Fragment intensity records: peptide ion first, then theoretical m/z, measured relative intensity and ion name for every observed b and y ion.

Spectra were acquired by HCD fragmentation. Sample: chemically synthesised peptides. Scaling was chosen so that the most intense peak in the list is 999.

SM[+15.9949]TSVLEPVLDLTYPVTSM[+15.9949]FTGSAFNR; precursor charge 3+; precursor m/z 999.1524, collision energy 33
(175.119, 636) <y1+>
(235.075, 330) <b2+>
(336.122, 289) <b3+>
(436.230, 201) <y3+>
(507.267, 185) <y4+>
(651.321, 498) <y6+>
(715.840, 309) <y13++>
(752.369, 457) <y7+>
(764.349, 217) <b7+>
(899.437, 437) <y8+>
(960.471, 163) <b9+>
(1133.504, 277) <y10+>
(1234.552, 480) <y11+>
(1430.673, 999) <y13+>
(1593.737, 225) <y14+>

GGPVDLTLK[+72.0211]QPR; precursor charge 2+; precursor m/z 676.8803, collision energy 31
(175.119, 129) <y1+>
(212.103, 488) <b3+>
(272.172, 441) <y2+>
(311.171, 116) <b4+>
(400.230, 354) <y3+>
(426.198, 125) <b5+>
(539.282, 66) <b6+>
(600.346, 334) <y4+>
(619.859, 61) <y10++>
(640.330, 60) <b7+>
(648.370, 11) <y11++>
(713.430, 471) <y5+>
(753.414, 38) <b8+>
(814.478, 927) <y6+>
(927.562, 342) <y7+>
(1042.589, 999) <y8+>
(1141.658, 173) <y9+>

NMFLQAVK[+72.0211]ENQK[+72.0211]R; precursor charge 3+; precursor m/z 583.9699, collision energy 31
(175.119, 868) <y1+>
(246.091, 414) <b2+>
(309.172, 55) <y4++>
(375.235, 619) <y2+>
(393.159, 646) <b3+>
(473.751, 113) <y6++>
(503.294, 209) <y3+>
(506.243, 177) <b4+>
(617.337, 778) <y4+>
(622.833, 16) <y9++>
(634.302, 58) <b5+>
(679.375, 120) <y10++>
(705.339, 297) <b6+>
(746.379, 999) <y5+>
(804.407, 158) <b7+>
(818.430, 21) <y12++>
(946.495, 770) <y6+>
(1045.564, 238) <y7+>
(1116.601, 195) <y8+>
(1244.659, 84) <y9+>

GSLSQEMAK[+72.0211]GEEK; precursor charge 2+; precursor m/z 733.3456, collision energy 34
(147.113, 76) <y1+>
(258.145, 94) <b3+>
(276.155, 52) <y2+>
(345.177, 26) <b4+>
(462.219, 58) <y4+>
(662.336, 42) <y5+>
(733.319, 999) <b7+>
(864.413, 42) <y7+>
(1208.546, 65) <y10+>

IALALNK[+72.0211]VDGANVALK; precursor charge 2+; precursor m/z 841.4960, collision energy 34
(147.113, 826) <y1+>
(185.128, 999) <b2+>
(260.197, 510) <y2+>
(298.213, 797) <b3+>
(331.234, 254) <y3+>
(369.250, 522) <b4+>
(430.302, 112) <y4+>
(615.382, 351) <y6+>
(672.404, 312) <y7+>
(787.431, 353) <y8+>
(796.493, 93) <b7+>
(886.499, 354) <y9+>
(1086.615, 327) <y10+>
(1200.658, 217) <y11+>
(1313.742, 105) <y12+>

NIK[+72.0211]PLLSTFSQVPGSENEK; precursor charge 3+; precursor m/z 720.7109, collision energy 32
(147.113, 87) <y1+>
(228.134, 136) <b2+>
(276.155, 14) <y2+>
(319.697, 4) <b5++>
(376.239, 40) <b6++>
(380.677, 258) <y7++>
(390.198, 41) <y3+>
(428.250, 252) <b3+>
(525.303, 29) <b4+>
(606.273, 53) <y5+>
(638.387, 77) <b5+>
(663.294, 64) <y6+>
(705.331, 20) <y13++>
(751.471, 140) <b6+>
(760.347, 999) <y7+>
(821.446, 5) <b15++>
(838.503, 4) <b7+>
(859.416, 81) <y8+>
(939.551, 22) <b8+>
(987.474, 25) <y9+>
(1074.506, 68) <y10+>
(1173.651, 46) <b10+>
(1221.575, 15) <y11+>

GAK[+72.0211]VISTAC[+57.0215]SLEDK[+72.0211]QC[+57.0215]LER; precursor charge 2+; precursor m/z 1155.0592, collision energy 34
(175.119, 706) <y1+>
(304.162, 81) <y2+>
(329.182, 999) <b3+>
(428.250, 239) <b4+>
(1768.784, 118) <y14+>